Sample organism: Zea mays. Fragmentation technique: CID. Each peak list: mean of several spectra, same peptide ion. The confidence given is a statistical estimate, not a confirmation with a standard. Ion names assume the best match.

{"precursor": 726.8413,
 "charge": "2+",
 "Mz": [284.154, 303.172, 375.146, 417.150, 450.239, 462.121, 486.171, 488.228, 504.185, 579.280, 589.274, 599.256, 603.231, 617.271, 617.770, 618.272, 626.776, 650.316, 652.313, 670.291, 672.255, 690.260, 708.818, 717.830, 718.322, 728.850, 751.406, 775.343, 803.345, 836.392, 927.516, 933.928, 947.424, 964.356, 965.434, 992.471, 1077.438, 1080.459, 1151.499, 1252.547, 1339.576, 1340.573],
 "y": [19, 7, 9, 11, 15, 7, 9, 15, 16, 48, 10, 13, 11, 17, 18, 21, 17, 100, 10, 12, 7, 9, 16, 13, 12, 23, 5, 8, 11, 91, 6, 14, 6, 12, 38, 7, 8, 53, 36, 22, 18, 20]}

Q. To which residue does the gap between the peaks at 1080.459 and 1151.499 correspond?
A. It works out to 71.040, which fits alanine (A) (residue mass 71.037).

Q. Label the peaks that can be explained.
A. 303.172 is y2; 450.239 is y3; 579.280 is y4; 650.316 is y5; 836.392 is y6; 965.434 is y7; 1080.459 is y8; 1151.499 is y9; 1252.547 is y10; 626.776 is y10++; 1339.576 is y11; 670.291 is y11++; 488.228 is b5; 617.271 is b6; 803.345 is b7; 947.424 is y7-H2O; 617.770 is y10-H2O++; 284.154 is b3-H2O; 599.256 is b6-H2O; 589.274 is a6; 775.343 is a7; 717.830 is p-H2O++; 718.322 is p-NH3++; 375.146 is int. STAD; 417.150 is int. TADE; 618.272 is y10-H2O++ M+1; 1340.573 is y11 M+1

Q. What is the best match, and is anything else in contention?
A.
* ISTADEWAEFQR: 99%

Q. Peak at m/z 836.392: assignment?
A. The peak at m/z 836.392 is y6: the last 6 residues (WAEFQR), charge 1+.

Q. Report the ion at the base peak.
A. m/z 650.316: y5, the last 5 residues (AEFQR), charge 1+.